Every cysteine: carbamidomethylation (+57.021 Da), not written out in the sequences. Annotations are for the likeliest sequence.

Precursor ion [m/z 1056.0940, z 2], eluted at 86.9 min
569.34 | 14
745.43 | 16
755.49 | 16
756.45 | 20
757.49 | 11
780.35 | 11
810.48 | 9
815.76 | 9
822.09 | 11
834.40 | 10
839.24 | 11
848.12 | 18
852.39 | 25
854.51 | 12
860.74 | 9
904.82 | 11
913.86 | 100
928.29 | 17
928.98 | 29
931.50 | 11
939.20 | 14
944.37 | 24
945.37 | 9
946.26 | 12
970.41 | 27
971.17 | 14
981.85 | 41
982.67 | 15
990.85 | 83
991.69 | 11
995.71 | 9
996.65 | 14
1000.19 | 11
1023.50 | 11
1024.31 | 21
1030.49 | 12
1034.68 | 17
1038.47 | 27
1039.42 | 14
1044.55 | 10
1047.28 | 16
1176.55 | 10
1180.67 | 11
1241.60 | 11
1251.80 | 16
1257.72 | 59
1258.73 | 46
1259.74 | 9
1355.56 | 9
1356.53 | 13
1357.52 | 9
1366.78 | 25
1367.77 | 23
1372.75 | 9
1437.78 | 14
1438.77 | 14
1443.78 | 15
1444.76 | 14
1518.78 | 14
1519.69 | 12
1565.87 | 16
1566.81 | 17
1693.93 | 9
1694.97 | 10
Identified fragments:
* 745.43 = y8
* 931.50 = y10
* 1044.55 = y11
* 1257.72 = y13
* 1372.75 = y14
* 1443.78 = y15
* 913.86 = y19^2
* 569.34 = b6
* 854.51 = b9
* 1180.67 = b12
* 1366.78 = b14
* 1437.78 = b15
* 1565.87 = b16
* 1693.93 = b18
* 990.85 = b21^2
* 1047.28 = parent-H2O^2
* 1258.73 = y13+i
* 1367.77 = b14+i
* 1438.77 = b15+i
* 1444.76 = y15+i
* 1566.81 = b16+i
* 1694.97 = b18+i
Candidates, best first: {"TALPVSVADGRISVAQGASKAL": "secure, 99%"}
Chemical formula: C91H159N27O30
Error: -0.6 ppm
Explained intensity: 47%
Backbone bonds with an ion: 12 of 21
Protein's organism: Homo sapiens
Precursor neutral mass: 2110.173 Da

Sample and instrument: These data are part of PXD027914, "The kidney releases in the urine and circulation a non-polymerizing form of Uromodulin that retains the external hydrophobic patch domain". This one is from Homo sapiens. Sample conditions: method: Orbitrap Fusion Lumos, chymotrypsin digest, CID. Protease for the digest: chymotrypsin. The technique used to fragment the peptides was CID. Low-resolution MS/MS; allow 0.5 m/z on fragment masses.